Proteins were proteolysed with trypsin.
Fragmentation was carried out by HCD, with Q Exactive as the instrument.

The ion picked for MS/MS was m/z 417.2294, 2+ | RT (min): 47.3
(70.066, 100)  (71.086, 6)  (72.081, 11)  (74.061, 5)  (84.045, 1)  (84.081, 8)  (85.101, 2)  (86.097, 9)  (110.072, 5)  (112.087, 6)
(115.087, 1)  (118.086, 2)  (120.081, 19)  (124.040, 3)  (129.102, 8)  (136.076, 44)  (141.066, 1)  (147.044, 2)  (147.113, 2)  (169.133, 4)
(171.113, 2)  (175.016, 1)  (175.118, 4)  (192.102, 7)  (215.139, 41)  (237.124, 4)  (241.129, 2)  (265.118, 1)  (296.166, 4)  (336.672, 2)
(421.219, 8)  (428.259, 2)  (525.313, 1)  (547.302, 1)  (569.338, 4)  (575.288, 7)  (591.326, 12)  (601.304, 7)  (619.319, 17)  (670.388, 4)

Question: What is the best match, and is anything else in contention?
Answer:
#1 YTRPTPV (confidence 95%)

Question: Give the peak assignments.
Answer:
- 70.066: imm P
- 72.081: imm V
- 74.061: imm T
- 112.087: imm R-17
- 118.086: y1
- 136.076: imm Y
- 215.139: y2
- 237.124: a2
- 265.118: b2
- 421.219: b3
- 569.338: y5
- 591.326: a5
- 601.304: b5-18
- 619.319: b5
- 670.388: y6

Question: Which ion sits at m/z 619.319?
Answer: The ion at m/z 619.319 is b5, corresponding to the first 5 residues (YTRPT), charge 1+.

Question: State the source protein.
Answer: ATP-dependent RNA helicase DDX3X (DDX3X, O00571), residues 200 to 206 (not unique: other genes encoding it, 1).

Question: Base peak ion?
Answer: m/z 70.066 is assigned as imm P, that is, the immonium ion of proline.

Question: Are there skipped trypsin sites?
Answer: No.